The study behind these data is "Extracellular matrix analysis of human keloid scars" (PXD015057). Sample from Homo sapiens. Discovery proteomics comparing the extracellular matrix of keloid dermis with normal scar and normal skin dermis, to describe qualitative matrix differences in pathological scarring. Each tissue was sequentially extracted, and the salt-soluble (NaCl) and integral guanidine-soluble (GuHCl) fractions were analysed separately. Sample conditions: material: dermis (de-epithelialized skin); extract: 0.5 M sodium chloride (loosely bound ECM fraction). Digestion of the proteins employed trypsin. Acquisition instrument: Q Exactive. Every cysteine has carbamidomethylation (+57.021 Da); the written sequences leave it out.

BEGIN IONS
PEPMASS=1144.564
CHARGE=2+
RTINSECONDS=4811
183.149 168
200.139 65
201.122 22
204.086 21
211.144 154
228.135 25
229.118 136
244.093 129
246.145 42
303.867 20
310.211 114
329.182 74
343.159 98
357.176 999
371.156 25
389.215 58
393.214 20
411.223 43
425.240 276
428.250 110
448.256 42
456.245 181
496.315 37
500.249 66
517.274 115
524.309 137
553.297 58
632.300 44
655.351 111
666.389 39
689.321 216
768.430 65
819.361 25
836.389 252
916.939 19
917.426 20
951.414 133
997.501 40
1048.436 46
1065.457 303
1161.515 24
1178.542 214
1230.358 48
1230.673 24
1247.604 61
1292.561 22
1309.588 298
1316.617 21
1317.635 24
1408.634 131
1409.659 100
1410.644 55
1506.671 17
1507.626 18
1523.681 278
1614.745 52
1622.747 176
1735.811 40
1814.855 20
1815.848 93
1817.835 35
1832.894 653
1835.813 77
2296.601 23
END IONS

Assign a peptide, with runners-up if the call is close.
IDQVPIVDVMINDFGDQNQK
Estimated confidence: firm, 99%

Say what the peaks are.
[(183.149, "internal PI-CO"), (200.139, "internal QV-CO"), (201.122, "a2"), (211.144, "internal PI"), (228.135, "internal QV"), (229.118, "b2"), (244.093, "internal DQ"), (310.211, "internal VPI"), (329.182, "a3"), (343.159, "internal DQV"), (357.176, "b3"), (389.215, "y3"), (425.240, "internal PIVD"), (428.250, "a4"), (456.245, "b4"), (500.249, "y4-NH3"), (517.274, "y4"), (524.309, "internal PIVDV"), (553.297, "b5"), (632.300, "y5"), (655.351, "internal PIVDVM"), (666.389, "b6"), (689.321, "y6"), (819.361, "y7-NH3"), (836.389, "y7"), (916.939, "y16++"), (951.414, "y8"), (1048.436, "y9-NH3"), (1065.457, "y9"), (1161.515, "y10-NH3"), (1178.542, "y10"), (1292.561, "y11-NH3"), (1309.588, "y11"), (1523.681, "y13"), (1622.747, "y14"), (1814.855, "y16-H2O"), (1815.848, "y16-NH3"), (1832.894, "y16")]

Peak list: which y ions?
y3, y4, y5, y6, y7, y8, y9, y10, y11, y13, y14 and y16.